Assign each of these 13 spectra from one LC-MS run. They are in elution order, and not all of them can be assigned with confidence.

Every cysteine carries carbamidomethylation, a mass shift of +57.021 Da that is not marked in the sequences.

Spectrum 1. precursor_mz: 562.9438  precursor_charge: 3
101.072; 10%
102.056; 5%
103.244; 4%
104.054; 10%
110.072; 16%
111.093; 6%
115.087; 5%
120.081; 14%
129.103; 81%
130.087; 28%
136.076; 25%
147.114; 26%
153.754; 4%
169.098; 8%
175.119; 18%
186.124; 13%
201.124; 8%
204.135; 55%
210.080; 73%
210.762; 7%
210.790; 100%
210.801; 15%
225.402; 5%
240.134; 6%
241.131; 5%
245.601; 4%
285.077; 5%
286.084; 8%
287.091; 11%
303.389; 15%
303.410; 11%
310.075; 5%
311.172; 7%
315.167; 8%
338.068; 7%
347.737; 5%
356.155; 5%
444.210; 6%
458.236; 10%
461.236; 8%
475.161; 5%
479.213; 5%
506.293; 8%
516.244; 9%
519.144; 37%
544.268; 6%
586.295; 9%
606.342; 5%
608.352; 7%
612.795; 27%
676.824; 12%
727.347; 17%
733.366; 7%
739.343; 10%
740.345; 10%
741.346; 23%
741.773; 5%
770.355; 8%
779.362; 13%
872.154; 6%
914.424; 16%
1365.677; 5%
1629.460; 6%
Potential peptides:
- TRAEQFYRGDQEGK at M+2, confident
Fragment assignments:
101.072: immonium Q
102.056: immonium E
120.081: immonium F
129.103: y1-H2O
130.087: y1-NH3
136.076: immonium Y
147.114: y1
186.124: y2-H2O
204.135: y2
241.131: b2-NH3
315.167: y3-H2O
444.210: y4-NH3
458.236: b4
461.236: y4
586.295: b5
612.795: b10++
676.824: b11++
733.366: b6
741.346: b12++

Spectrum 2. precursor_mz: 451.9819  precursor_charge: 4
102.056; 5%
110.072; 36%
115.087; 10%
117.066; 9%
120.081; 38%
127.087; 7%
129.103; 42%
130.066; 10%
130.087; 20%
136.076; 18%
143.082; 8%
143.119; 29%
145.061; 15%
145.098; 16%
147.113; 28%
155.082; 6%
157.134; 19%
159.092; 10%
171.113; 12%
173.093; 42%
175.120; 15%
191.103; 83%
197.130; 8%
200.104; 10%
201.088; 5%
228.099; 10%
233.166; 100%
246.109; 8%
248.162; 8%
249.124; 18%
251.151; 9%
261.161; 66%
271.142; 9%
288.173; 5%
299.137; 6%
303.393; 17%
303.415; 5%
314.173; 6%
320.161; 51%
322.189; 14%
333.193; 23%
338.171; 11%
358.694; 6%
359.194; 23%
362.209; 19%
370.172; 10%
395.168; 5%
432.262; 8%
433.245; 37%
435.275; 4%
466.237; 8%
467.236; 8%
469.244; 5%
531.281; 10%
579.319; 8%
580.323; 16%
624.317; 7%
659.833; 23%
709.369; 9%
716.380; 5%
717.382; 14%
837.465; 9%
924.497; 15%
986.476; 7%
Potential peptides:
- SGTAAVAGEHSGGYKVWK, confident
Fragment assignments:
102.056: immonium E
110.072: immonium H
117.066: a2
129.103: y1-H2O
130.087: y1-NH3
136.076: immonium Y
145.061: b2
147.113: y1
159.092: immonium W
228.099: b3-H2O
246.109: b3
299.137: b4-H2O
333.193: y2
370.172: b5-H2O
395.168: internal AGEH
432.262: y3
469.244: b6-H2O
531.281: y9++
624.317: y11++
659.833: y12++
709.369: y13++
837.465: y7
924.497: y8

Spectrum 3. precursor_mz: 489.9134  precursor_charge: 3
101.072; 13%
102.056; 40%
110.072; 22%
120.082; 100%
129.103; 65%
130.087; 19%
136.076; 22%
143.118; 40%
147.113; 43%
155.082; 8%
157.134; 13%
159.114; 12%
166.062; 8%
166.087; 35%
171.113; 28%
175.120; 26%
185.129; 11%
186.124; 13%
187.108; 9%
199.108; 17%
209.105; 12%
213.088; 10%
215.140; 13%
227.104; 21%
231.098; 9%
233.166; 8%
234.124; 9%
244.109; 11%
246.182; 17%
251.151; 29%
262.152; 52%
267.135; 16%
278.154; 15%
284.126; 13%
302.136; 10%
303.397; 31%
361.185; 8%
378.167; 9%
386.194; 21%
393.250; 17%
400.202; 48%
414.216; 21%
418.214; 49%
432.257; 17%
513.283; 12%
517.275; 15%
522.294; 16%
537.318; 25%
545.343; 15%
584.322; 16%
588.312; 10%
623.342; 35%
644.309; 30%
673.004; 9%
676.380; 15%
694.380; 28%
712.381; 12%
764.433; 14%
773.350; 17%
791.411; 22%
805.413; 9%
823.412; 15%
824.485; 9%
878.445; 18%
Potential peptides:
- KGMTPEEATEFVK at M+1, confident
Fragment assignments:
102.056: immonium E
120.082: immonium F
129.103: y1-H2O
130.087: y1-NH3
147.113: y1
186.124: b2
246.182: y2
284.126: internal EAT-H2O
302.136: internal EAT
378.167: internal TEF
393.250: y3
400.202: b4-H2O
418.214: b4
522.294: y4
623.342: y5
644.309: b6
694.380: y6
773.350: b7
805.413: y7-H2O

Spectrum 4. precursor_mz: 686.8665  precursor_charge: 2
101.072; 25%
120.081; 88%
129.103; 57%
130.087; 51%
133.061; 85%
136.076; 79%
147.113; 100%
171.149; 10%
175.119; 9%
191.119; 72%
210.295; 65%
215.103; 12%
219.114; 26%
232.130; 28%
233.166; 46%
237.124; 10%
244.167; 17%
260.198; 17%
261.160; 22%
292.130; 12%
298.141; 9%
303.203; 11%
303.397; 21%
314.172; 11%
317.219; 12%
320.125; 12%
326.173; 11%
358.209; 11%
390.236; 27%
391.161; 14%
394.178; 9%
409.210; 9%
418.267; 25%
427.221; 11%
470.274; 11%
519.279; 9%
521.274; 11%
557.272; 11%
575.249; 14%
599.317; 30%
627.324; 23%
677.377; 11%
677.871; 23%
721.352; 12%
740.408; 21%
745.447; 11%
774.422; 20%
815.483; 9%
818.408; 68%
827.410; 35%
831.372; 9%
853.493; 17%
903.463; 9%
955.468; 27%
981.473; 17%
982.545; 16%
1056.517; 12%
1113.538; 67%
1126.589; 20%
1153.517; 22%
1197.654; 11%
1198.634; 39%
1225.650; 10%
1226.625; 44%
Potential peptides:
- (+27.99)-VSVREPMQTGIK, likely
- VS(+27.99)VREPMQTGIK, unlikely
Fragment assignments for the first candidate:
101.072: immonium Q
129.103: y1-H2O
130.087: y1-NH3
147.113: y1
215.103: b2
260.198: y2
314.172: b3
317.219: y3
418.267: y4
470.274: b4
557.272: b10++
599.317: b5
774.422: y7
827.410: b7
903.463: y8
955.468: b8
1056.517: b9
1113.538: b10
1198.634: a11
1226.625: b11

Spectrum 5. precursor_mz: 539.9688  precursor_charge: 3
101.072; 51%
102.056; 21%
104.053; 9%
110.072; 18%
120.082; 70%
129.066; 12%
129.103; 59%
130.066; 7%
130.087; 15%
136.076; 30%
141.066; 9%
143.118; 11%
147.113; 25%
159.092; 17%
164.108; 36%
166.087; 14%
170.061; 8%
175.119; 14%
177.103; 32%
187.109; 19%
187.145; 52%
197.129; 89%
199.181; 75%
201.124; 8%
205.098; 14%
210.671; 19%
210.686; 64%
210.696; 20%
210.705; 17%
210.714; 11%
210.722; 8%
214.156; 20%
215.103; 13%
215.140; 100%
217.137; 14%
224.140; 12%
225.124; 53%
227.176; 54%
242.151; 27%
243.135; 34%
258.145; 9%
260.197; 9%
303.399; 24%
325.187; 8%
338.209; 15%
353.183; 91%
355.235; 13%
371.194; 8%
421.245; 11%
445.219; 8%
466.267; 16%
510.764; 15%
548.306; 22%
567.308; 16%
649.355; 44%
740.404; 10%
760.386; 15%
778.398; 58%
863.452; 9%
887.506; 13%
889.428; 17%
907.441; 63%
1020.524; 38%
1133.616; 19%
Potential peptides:
- ELQLLLEETGSKEK at M+1, confident
Fragment assignments:
101.072: immonium Q
102.056: a1
129.103: y1-H2O
130.087: y1-NH3
147.113: y1
199.181: internal LL-CO
214.156: internal LQ-CO
215.140: a2
225.124: b2-H2O
227.176: internal LL
242.151: internal LQ
243.135: b2
258.145: y2-H2O
353.183: b3-H2O
355.235: internal LQL
371.194: b3
445.219: y8-H2O++
466.267: b4-H2O
510.764: y9++
548.306: y5
567.308: y10++
649.355: y6
760.386: y7-H2O
778.398: y7
889.428: y8-H2O
907.441: y8
1020.524: y9
1133.616: y10

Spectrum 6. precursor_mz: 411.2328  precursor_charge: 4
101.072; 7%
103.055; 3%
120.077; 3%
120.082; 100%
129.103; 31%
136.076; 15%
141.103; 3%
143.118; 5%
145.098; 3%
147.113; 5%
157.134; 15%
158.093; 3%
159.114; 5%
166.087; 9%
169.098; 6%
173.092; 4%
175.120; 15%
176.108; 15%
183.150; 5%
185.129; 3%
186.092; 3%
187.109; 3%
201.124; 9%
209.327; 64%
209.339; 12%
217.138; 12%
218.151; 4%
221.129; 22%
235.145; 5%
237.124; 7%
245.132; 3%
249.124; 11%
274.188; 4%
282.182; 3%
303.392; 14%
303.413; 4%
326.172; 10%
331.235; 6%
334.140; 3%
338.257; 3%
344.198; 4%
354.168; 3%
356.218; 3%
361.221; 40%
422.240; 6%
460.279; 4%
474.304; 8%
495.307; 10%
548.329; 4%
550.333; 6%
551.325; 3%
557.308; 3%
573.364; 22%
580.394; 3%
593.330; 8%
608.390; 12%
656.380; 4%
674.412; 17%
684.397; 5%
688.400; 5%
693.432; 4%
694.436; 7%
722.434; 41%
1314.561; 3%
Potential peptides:
- FTYKDGIKDVISVR at M+1, confident
Fragment assignments:
120.082: immonium F
136.076: immonium Y
158.093: y1-NH3
175.120: y1
221.129: a2
249.124: b2
274.188: y2
344.198: y3-NH3
361.221: y3
474.304: y4
688.400: y6

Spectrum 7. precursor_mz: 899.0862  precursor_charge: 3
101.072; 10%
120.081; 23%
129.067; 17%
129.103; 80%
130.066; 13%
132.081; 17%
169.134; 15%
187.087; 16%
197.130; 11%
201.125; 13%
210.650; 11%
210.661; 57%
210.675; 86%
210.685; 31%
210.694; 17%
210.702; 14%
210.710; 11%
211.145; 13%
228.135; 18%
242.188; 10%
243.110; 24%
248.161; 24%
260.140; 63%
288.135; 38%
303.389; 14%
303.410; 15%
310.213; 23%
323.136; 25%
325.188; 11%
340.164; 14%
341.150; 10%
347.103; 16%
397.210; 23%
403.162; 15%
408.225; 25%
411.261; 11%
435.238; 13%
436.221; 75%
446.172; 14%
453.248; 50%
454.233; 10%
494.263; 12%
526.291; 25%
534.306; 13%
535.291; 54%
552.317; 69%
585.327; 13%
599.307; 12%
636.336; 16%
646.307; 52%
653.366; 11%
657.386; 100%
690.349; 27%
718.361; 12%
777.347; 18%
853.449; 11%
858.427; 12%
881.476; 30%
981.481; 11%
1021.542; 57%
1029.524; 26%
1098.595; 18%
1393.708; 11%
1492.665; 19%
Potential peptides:
- TWDCAVQVQIPDKEM(+15.99)VMPGEDTK at M+2, probable
Fragment assignments:
101.072: immonium Q
129.103: y1-H2O
248.161: y2
260.140: a2
288.135: b2
403.162: b3
646.307: y6
777.347: y7
1492.665: y13

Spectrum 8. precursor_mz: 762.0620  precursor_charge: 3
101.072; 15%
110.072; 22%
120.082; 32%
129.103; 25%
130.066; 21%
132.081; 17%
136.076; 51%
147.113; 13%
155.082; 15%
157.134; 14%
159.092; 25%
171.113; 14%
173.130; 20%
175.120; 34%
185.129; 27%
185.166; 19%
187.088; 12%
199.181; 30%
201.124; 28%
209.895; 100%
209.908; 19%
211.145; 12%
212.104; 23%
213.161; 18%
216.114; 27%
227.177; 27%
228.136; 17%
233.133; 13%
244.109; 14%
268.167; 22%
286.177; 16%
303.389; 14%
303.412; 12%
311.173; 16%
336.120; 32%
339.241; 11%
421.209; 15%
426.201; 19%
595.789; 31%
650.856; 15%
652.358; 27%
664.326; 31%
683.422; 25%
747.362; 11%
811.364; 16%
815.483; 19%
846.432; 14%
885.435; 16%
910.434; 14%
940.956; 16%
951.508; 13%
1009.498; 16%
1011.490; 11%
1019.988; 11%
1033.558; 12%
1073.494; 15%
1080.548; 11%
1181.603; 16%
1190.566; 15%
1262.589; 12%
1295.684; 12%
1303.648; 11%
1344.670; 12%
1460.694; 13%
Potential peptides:
- IATVQPNVDYTECVEFLKR at M+2, probable
Fragment assignments:
101.072: immonium Q
120.082: immonium F
136.076: immonium Y
157.134: a2
175.120: y1
185.129: b2
268.167: b3-H2O
286.177: b3
311.173: internal PNV
426.201: internal PNVD
664.326: y10-NH3++
885.435: y14++
940.956: y15-NH3++
951.508: y7
1080.548: y8
1181.603: y9
1344.670: y10

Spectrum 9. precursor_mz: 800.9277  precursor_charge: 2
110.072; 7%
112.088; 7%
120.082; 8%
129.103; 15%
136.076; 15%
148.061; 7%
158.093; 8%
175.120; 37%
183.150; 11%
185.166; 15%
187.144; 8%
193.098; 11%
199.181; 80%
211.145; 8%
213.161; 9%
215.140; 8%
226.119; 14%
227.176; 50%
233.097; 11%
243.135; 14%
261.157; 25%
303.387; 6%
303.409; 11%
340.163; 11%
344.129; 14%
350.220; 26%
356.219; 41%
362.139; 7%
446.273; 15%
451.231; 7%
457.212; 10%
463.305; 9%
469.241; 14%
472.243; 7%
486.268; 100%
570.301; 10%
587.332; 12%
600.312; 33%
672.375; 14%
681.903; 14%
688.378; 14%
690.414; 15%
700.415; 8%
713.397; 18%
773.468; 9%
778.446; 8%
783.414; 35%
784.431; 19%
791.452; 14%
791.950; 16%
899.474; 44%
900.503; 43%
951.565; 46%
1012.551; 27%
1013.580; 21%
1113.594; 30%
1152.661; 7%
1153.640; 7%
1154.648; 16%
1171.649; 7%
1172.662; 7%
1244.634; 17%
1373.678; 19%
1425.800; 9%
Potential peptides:
- IIEMTLDALNPQNK at M+1, confident
Fragment assignments:
129.103: y1-H2O
187.144: internal TL-CO
199.181: a2
215.140: internal TL
226.119: internal PQ
227.176: b2
233.097: internal MT
243.135: internal IE
261.157: y2
340.163: internal NPQ
344.129: internal EMT-H2O
356.219: b3
362.139: internal EMT
486.268: y4
570.301: b5-H2O
600.312: y5
713.397: y6
784.431: y7
1012.551: y9
1113.594: y10
1244.634: y11
1373.678: y12

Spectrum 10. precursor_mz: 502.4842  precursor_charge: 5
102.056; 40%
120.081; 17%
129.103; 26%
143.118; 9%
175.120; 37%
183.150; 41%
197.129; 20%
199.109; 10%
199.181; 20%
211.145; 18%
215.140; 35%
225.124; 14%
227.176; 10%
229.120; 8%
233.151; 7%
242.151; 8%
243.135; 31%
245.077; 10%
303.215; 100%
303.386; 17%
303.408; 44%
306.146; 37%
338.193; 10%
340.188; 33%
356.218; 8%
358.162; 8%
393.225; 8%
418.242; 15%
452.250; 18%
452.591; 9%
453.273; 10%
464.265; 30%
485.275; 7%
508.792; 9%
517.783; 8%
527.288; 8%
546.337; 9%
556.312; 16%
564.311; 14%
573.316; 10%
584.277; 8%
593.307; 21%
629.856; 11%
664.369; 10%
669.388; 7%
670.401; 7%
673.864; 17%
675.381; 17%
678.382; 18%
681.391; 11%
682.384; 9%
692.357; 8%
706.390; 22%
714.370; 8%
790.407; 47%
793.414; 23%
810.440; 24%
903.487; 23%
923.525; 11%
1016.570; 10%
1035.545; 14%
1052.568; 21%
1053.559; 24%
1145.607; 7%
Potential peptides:
- QLKPVDELEVPLELIDEKDKR at M+2, confident
Fragment assignments:
102.056: immonium E
175.120: y1
183.150: internal PL-CO
197.129: internal PV
199.181: internal LI-CO
211.145: internal PL
215.140: internal EL-CO
225.124: b2-NH3
227.176: internal LI
229.120: internal EV
242.151: b2
243.135: internal EL
245.077: internal DE
303.215: y2
338.193: y5++
340.188: internal PLE
356.218: internal LEL
358.162: internal DEL
418.242: y3
452.250: y7++
452.591: y11+++
453.273: internal PLEL
508.792: y8++
517.783: b9-H2O++
546.337: y4
564.311: y9-H2O++
573.316: y9++
629.856: y10++
664.369: b6-NH3
675.381: y5
678.382: y11++
681.391: b6
790.407: y6
793.414: b7-NH3
810.440: b7
903.487: y7
923.525: b8
1016.570: y8
1035.545: b9-NH3
1052.568: b9

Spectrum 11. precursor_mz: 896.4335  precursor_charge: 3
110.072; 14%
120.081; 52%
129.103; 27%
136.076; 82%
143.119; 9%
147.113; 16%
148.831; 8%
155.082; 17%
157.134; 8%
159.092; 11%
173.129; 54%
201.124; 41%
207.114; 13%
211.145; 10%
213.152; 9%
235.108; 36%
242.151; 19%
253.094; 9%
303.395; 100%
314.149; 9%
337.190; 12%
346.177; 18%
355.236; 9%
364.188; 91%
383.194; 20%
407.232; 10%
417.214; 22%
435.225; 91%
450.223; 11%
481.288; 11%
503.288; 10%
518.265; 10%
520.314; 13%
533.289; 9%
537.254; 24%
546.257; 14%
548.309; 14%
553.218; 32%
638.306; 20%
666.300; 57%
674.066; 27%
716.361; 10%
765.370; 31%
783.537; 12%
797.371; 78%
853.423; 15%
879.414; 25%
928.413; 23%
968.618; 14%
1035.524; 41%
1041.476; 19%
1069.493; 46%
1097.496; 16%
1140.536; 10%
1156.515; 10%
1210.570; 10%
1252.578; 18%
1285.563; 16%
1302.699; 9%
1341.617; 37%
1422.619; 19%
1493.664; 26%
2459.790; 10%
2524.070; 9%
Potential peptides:
- SLYAIPGLDYVAHEDIMPYSSSEK at M+2, confident
Fragment assignments:
110.072: immonium H
129.103: y1-H2O
136.076: immonium Y
147.113: y1
155.082: internal PG
173.129: a2
201.124: b2
207.114: internal YA-CO
211.145: internal IP
235.108: internal YA
346.177: b3-H2O
364.188: b3
383.194: internal PGLD
407.232: a4
417.214: b4-H2O
435.225: b4
450.223: y4
520.314: a5
537.254: y5
546.257: internal PGLDY
548.309: b5
797.371: y7
928.413: y8
1069.493: y19++
1156.515: y10
1285.563: y11
1422.619: y12
1493.664: y13

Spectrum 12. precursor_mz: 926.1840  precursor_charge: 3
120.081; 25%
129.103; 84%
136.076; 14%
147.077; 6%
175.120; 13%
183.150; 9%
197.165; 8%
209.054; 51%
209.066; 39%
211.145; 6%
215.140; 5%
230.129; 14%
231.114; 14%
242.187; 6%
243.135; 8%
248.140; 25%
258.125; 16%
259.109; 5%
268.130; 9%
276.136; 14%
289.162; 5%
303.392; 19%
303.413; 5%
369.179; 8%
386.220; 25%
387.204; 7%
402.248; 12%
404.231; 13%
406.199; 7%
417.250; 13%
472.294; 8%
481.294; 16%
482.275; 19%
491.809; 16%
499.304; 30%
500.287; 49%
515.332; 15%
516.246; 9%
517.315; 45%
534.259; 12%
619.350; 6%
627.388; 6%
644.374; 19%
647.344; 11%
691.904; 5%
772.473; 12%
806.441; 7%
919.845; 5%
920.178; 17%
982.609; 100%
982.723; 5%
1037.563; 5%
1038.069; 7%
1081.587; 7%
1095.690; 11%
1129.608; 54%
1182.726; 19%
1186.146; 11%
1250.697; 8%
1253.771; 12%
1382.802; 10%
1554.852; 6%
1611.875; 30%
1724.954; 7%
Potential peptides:
- QFKLPSTTFIGGDEASLPLKEILNR at M+2, confident
Fragment assignments:
120.081: immonium F
175.120: y1
183.150: internal LP-CO
211.145: internal LP
215.140: internal EI-CO
242.187: internal KL
243.135: internal EI
248.140: a2
258.125: b2-H2O
259.109: b2-NH3
276.136: b2
289.162: y2
386.220: b3-H2O
387.204: b3-NH3
402.248: y3
404.231: b3
491.809: y8++
499.304: b4-H2O
500.287: b4-NH3
515.332: y4
517.315: b4
534.259: internal PSTTF
627.388: y11++
644.374: y5
647.344: internal PSTTFI
691.904: y12++
772.473: y6
806.441: y15++
919.845: precursor-NH3+++
920.178: precursor-NH3+++ iso1
982.609: y8
1037.563: y19++
1038.069: y19++ iso1
1095.690: y9
1129.608: y21++
1182.726: y10
1186.146: y22++
1253.771: y11
1382.802: y12
1554.852: y14
1611.875: y15
1724.954: y16

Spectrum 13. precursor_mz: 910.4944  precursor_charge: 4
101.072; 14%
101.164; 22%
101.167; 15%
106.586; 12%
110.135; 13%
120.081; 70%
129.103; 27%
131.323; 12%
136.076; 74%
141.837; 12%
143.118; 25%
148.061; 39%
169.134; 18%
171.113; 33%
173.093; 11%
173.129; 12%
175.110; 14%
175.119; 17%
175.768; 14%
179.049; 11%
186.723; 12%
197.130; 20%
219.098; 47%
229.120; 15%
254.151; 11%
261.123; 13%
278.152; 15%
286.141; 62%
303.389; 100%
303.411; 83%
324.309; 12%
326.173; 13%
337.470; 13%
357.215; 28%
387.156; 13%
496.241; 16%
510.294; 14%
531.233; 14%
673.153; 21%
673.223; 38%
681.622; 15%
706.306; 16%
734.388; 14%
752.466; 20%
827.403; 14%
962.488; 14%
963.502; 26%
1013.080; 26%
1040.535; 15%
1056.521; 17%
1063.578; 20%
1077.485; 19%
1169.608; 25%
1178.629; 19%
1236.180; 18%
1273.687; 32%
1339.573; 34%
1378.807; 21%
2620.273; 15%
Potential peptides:
- IGDVDGIESLGLLDDTPVVKLNTPLDTLSHYLSK at M+1, probable
Fragment assignments:
129.103: y1-H2O
136.076: immonium Y
143.118: a2
171.113: b2
286.141: b3
326.173: internal PLD
387.156: internal GDVD
510.294: y4
734.388: y6
1013.080: y18++
1056.521: b11
1169.608: b12
1178.629: y21++
1273.687: y11

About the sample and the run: Organism(s): Drosophila melanogaster. Digestion enzyme: trypsin. How were the ions fragmented? By HCD.